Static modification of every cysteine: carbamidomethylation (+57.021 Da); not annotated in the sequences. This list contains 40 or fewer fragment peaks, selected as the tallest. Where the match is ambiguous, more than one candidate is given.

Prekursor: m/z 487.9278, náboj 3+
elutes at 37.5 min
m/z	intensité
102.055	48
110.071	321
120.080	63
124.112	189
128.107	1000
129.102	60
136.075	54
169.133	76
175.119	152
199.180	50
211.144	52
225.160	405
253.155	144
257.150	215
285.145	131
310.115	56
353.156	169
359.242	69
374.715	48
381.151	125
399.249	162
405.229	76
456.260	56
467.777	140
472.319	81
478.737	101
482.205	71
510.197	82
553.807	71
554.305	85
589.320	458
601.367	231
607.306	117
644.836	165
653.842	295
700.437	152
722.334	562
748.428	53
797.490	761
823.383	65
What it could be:
1. [Acetyl]-LEAGDHPVELLAR, probability 0.99
Mods: acetylation on the N-terminus | Molecular formula: C64H104N18O21 | Bonds covered: 9 of 12 | Source protein: SPARC (SPARC, P09486) | Location: 206-218 | Order taken from the database: G4-D5, E9-L10, L11-A12
Explained peaks: 175.119 [y1]; 359.242 [y3]; 601.367 [y5]; 700.437 [y6]; 797.490 [y7]; 399.249 [y7++]; 467.777 [y8++]; 553.807 [y10++]; 589.320 [y11++]; 653.842 [y12++]; 285.145 [b2]; 644.836 [y12-H2O++]; 128.107 [a1]; 257.150 [a2]; 310.115 [int GDH]; 381.151 [int AGDH]; 102.055 [immonium E]; 110.071 [immonium H]; 554.305 [y10++ iso1]

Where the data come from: Source species: Homo sapiens. Proteolysis: trypsin. Fragmentation used: HCD.